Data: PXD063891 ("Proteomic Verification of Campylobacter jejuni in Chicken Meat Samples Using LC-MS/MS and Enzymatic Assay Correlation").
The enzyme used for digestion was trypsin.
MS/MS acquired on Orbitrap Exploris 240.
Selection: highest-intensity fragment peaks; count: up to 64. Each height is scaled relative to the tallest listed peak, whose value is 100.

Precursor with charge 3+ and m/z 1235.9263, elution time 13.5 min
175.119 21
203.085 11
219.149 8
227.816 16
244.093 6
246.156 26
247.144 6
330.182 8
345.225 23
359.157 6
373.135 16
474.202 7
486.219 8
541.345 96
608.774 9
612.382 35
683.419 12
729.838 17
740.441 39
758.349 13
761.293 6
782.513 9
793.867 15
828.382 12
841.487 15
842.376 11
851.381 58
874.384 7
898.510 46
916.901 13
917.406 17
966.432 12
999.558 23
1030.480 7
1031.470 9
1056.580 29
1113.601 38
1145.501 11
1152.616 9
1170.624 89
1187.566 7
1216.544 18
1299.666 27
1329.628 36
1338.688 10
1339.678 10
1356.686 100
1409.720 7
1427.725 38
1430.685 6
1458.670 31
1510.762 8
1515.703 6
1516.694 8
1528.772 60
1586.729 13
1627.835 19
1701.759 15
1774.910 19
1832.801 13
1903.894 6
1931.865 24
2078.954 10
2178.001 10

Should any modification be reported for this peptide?
No, nothing to report.

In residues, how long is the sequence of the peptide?
39 residues long.

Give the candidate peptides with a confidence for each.
- AAESSEDAIRDALEGADMVFVTAGEGGGTGTGAAPVVAR (99%)

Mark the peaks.
y16 (1356.686), y5 (541.345), y14 (1170.624), y18 (1528.772), b17++ (851.381), y10 (898.510), y8 (740.441), y17 (1427.725), y13 (1113.601), b13 (1329.628), y6 (612.382), b14 (1458.670), y12 (1056.580), y15 (1299.666), y2 (246.156), b19 (1931.865), y11 (999.558), y3 (345.225), y1 (175.119), y19 (1627.835), y20 (1774.910), b12 (1216.544), b14++ (729.838), b18++ 13C (917.406), internal-EGAD (373.135), b17 (1701.759), y9 (841.487), b16++ (793.867), b18++ (916.901), b16 (1586.729), b18 (1832.801), b15++ (758.349), b19++ (966.432), y7 (683.419), b17-H2O++ (842.376), b11 (1145.501), b21 (2178.001), y16-H2O (1338.688), b12++ (608.774), y14-H2O (1152.616), b15 13C (1516.694), y18-H2O (1510.762), internal-VF-CO (219.149), y17-H2O (1409.720), b10 (1030.480), b9 (874.384), a14 (1430.685), internal-VF (247.144), internal-GAD (244.093), b15 (1515.703), b4 (359.157), b8 (761.293)

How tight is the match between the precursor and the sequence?
A theoretical m/z of 1235.9269 puts the error at -0.5 ppm.

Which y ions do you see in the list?
y1, y2, y3, y5, y6, y7, y8, y9, y10, y11, y12, y13, y14, y15, y16, y17, y18, y19 and y20.